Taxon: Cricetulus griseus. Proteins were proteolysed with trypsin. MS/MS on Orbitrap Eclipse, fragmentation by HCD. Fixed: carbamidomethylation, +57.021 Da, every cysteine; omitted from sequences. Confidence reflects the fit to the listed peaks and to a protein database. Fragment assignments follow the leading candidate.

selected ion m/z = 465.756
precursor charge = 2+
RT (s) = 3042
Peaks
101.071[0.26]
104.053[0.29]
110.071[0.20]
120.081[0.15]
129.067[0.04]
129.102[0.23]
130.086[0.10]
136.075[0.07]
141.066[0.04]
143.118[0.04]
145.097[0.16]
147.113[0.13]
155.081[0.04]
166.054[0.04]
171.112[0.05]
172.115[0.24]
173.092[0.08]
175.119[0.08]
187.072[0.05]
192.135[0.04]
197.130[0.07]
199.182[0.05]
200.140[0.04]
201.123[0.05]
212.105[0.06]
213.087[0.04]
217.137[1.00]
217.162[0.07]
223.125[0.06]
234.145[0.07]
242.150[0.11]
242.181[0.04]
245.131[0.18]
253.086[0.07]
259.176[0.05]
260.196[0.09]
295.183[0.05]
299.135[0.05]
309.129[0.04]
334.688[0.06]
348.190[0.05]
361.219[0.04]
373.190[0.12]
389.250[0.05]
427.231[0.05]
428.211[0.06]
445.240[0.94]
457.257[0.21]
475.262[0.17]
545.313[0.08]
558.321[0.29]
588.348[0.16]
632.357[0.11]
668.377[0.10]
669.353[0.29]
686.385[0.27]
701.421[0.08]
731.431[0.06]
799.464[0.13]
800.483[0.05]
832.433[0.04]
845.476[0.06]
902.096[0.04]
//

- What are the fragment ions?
    101.071 Imm-Q
  104.053 Imm-M
  129.102 y1-H2O
  130.086 y1-NH3
  147.113 y1
  212.105 internal PN
  217.137 a2
  223.125 y4 2+
  234.145 y2
  242.150 internal LQ
  245.131 b2
  299.135 internal PNS
  334.688 y6-H2O 2+
  348.190 y3
  373.190 b3
  427.231 y4-H2O
  428.211 y4-NH3
  445.240 y4
  558.321 y5
  668.377 y6-H2O
  669.353 y6-NH3
  686.385 y6
  799.464 y7

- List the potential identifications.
  MLQIPNSK
Assignment confidence: near certain, 99%